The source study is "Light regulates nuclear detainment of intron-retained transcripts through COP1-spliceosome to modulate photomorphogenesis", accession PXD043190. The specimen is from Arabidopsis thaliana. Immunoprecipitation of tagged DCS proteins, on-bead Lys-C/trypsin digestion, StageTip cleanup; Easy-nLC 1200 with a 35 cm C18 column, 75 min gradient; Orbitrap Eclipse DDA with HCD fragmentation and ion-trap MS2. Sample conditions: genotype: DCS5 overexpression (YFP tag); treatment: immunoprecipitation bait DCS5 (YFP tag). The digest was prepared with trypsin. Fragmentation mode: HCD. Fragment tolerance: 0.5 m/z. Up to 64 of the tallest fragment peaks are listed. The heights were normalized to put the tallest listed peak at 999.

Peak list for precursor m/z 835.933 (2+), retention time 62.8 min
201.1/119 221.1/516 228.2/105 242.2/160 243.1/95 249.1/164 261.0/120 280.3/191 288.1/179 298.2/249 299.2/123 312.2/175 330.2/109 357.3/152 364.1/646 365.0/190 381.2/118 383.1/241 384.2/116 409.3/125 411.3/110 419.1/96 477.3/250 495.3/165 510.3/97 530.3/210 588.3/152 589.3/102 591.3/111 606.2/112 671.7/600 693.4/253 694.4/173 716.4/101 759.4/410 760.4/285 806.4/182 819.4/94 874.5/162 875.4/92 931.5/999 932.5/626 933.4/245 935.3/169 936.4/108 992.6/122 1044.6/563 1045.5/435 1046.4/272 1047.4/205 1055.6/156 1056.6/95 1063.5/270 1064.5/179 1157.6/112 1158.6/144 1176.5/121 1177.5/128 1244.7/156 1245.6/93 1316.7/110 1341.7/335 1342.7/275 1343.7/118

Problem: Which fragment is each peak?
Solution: b2 at 201.1, y2 at 288.1, b3-H2O at 312.2, b3 at 330.2, y4 at 530.3, y13 2+ at 671.7, y7 at 759.4, y8 at 874.5, y8 isotope at 875.4, y9 at 931.5, y9 isotope at 932.5, y10 at 1044.6, y10 isotope at 1045.5, y11 at 1157.6, y12 at 1244.7, y12 isotope at 1245.6, y13 at 1341.7, y13 isotope at 1342.7

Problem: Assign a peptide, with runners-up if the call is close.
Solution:
  VTEPSLLGDGGDLEIR [high]

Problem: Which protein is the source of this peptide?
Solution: Heat shock protein 90-5, chloroplastic (HSP90-5, Q9SIF2), residues 123 to 138; the same sequence is also encoded elsewhere (other genes: 1).

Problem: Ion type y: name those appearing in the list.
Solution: y2, y4, y7, y8, y9, y10, y11, y12 and y13.

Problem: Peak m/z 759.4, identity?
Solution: The ion observed at m/z 759.4 is y7. It represents the last 7 residues (GGDLEIR), charge 1+.

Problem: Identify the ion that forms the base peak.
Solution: m/z 931.5 is identified as y9, representing the last 9 residues (GDGGDLEIR), charge 1+.